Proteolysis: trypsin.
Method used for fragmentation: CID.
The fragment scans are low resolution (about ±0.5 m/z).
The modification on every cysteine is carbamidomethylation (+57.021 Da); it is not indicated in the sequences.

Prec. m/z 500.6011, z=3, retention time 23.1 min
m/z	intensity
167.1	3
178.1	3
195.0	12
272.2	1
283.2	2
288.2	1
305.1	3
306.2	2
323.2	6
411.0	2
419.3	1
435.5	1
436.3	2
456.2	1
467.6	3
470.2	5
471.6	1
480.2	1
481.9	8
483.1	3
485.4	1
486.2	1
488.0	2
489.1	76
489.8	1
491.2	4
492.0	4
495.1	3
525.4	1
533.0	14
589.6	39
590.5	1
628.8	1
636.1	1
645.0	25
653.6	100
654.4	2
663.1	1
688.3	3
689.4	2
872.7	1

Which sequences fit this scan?
GHQIMIATGRPYR
Est. probability: 0.99
Close rivals: none in contention

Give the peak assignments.
167.1 a2, 195.0 b2, 305.1 b3-H2O, 323.2 b3, 436.3 b4, 467.6 y8++, 481.9 y12+++, 533.0 y9++, 589.6 y10++, 653.6 y11++

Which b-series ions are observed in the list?
b2, b3 and b4.

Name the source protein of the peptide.
Uncharacterized protein (NWMN_0842, A0A0H3K7S4), residues 36 to 48.